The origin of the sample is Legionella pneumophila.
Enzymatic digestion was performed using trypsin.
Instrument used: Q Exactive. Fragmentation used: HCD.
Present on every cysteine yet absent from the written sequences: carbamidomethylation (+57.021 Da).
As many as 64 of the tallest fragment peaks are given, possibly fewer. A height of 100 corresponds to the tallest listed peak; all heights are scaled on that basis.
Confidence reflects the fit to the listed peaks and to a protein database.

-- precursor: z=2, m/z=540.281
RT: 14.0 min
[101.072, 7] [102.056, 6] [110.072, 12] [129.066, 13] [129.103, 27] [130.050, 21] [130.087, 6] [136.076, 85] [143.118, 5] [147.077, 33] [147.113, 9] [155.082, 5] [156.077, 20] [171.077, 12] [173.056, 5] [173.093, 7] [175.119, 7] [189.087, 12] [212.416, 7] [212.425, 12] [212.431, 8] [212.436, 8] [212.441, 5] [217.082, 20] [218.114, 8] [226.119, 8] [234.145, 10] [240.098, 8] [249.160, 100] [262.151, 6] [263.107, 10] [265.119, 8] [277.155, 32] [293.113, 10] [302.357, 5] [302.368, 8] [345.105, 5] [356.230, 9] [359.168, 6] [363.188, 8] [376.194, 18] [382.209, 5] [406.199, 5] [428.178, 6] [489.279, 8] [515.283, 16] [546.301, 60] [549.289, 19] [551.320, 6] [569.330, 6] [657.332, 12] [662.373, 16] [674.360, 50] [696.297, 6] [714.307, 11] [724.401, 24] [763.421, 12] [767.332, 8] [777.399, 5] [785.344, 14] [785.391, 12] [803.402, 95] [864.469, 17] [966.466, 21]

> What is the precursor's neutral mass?
Applying (m/z − 1.00728) × 2 yields 1078.547 Da.

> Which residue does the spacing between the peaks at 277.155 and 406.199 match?
The spacing comes out at 129.044. That corresponds to glutamate (E), residue mass 129.043.

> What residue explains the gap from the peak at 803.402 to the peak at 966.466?
Taking the difference yields 163.064, in agreement with tyrosine (Y), residue mass 163.063.

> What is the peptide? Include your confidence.
LYEQGINSR, 99%

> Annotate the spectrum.
- y1, 175.119
- y2, 262.151
- y3, 376.194
- y4, 489.279
- y5, 546.301
- y6, 674.360
- y7, 803.402
- y8, 966.466
- b2, 277.155
- b3, 406.199
- y3-NH3, 359.168
- y6-NH3, 657.332
- y7-H2O, 785.391
- a2, 249.160
- internal YE-CO, 265.119
- internal YE, 293.113
- Imm-Q, 101.072
- Imm-E, 102.056
- Imm-Y, 136.076

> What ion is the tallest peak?
It is a2 at m/z 249.160: the first 2 residues (LY), charge 1+, minus CO.

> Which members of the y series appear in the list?
y1, y2, y3, y4, y5, y6, y7 and y8.

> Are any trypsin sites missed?
Missed cleavages: none.